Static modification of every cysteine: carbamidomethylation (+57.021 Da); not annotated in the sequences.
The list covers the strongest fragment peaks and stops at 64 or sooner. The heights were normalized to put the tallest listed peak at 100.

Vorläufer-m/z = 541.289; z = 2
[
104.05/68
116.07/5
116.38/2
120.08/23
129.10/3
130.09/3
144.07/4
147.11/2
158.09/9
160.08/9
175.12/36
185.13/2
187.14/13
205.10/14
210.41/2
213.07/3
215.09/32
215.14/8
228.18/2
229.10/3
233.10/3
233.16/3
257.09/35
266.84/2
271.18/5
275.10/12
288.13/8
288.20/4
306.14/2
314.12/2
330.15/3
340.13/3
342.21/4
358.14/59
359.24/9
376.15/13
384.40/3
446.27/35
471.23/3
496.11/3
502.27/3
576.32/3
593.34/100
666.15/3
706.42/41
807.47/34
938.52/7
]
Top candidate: (+42.01)-TMTLFSALR
Conf.: almost certain, 99%
Elemental formula: C48H80N12O14S
Theoretical neutral mass: 1080.5638 Da
Matched intensity: 92%
Bond coverage: 8 of 8
Protein: Cytoplasmic dynein 1 heavy chain 1 (DYNC1H1, Q14204)
Position in protein: 2602-2610
Species: Homo sapiens
Neutral mass: 1080.563 Da
Order not shown by the fragments: none
Explained peaks:
175.12 → y1
288.20 → y2
359.24 → y3
446.27 → y4
593.34 → y5
706.42 → y6
807.47 → y7
938.52 → y8
144.07 → b1
275.10 → b2
376.15 → b3
158.09 → y1-NH3
271.18 → y2-NH3
342.21 → y3-NH3
576.32 → y5-NH3
257.09 → b2-H2O
358.14 → b3-H2O
471.23 → b4-H2O
116.07 → a1
185.13 → int. AL
187.14 → int. TL-CO
205.10 → int. MT-CO
215.09 → int. MT-H2O
215.14 → int. TL
233.10 → int. MT
288.13 → int. FSA-H2O
306.14 → int. FSA
104.05 → immonium M
120.08 → immonium F

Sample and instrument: Species: Homo sapiens. Recorded for this sample: run type: fraction series; material: post-mortem brain tissue; clinical group: dementia; fraction: ERLIC fraction 04. Enzyme: trypsin. Peptide fragmentation: HCD.